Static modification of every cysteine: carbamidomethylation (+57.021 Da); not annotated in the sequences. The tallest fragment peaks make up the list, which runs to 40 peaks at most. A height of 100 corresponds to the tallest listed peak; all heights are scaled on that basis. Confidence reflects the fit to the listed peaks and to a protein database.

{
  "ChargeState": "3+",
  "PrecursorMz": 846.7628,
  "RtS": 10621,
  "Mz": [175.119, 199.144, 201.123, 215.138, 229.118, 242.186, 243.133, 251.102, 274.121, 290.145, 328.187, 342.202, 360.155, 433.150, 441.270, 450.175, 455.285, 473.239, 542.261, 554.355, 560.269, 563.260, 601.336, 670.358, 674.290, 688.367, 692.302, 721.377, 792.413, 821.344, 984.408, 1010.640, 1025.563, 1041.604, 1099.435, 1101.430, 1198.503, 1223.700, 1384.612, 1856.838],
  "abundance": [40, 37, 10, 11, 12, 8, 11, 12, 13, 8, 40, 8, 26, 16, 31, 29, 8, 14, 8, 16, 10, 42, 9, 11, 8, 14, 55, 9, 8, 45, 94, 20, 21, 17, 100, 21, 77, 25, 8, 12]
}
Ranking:
  VVEILKPFDLSVVDYEEICDR 99%
Modified residues: only the fixed ones
Elemental formula: C114H180N26O37S
Precursor mass error: -2.3 ppm
Share of listed intensity explained: 86%
Bonds covered: 16 of 20
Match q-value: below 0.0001
Protein: Hexokinase (Q26609)
Organism: Schistosoma mansoni
Precursor neutral mass: 2537.267 Da
Order taken from the database: P7-D9, S11-V12
Fragment assignments: 175.119: y1, 290.145: y2, 450.175: y3, 563.260: y4, 692.302: y5, 821.344: y6, 984.408: y7, 1099.435: y8, 1198.503: y9, 1384.612: y11, 1856.838: y15, 199.144: b2, 328.187: b3, 441.270: b4, 554.355: b5, 1041.604: b9, 433.150: y3-NH3, 674.290: y5-H2O, 1223.700: b11-H2O, 201.123: int LS, 215.138: int EI-CO, 229.118: int VE, 242.186: int LK, 243.133: int EI, 274.121: int IC, 342.202: int VEI, 360.155: int PFD, 455.285: int VEIL, 473.239: int PFDL, 560.269: int PFDLS

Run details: Species of origin: Schistosoma mansoni. Recorded for this sample: material: male head; time: adult, 45 days after mouse infection; sex: male. The digest was prepared with trypsin.